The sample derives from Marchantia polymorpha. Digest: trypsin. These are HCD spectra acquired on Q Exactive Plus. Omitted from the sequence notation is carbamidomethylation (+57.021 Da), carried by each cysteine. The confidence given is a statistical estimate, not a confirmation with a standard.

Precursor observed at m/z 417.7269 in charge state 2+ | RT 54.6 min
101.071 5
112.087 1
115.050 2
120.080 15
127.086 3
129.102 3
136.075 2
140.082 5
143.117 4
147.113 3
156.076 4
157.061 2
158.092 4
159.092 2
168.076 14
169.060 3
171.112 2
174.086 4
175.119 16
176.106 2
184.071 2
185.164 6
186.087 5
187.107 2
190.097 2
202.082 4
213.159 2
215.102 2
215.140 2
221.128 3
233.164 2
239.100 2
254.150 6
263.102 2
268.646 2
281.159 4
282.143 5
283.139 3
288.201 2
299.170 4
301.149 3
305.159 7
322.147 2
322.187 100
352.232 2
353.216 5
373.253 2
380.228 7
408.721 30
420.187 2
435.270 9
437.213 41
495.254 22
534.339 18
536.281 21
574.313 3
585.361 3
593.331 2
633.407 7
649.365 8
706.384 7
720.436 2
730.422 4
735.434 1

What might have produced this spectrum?
QGLVDFR, very high

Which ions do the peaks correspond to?
175.119 y1; 322.187 y2; 437.213 y3; 536.281 y4; 268.646 y4^2; 649.365 y5; 706.384 y6; 186.087 b2; 299.170 b3; 305.159 y2-17; 420.187 y3-17; 168.076 b2-18; 169.060 b2-17; 281.159 b3-18; 282.143 b3-17; 380.228 b4-18; 495.254 b5-18; 101.071 a1; 158.092 a2; 408.721 precursor-18^2; 143.117 int(GL-28); 171.112 int(GL); 185.164 int(LV-28); 187.107 int(VD-28); 213.159 int(LV); 215.102 int(VD); 263.102 int(DF); 112.087 imm R-17; 120.080 imm F

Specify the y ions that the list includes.
y1, y2, y3, y4, y5 and y6.

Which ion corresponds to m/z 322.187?
At m/z 322.187 the ion is y2, which denotes the last 2 residues (FR), charge 1+.

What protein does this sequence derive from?
Large ribosomal subunit protein uL1c (AXG93_3569s1030, A0A176WHA1), residues 921 to 927 (not unique: other genes encoding it, 1).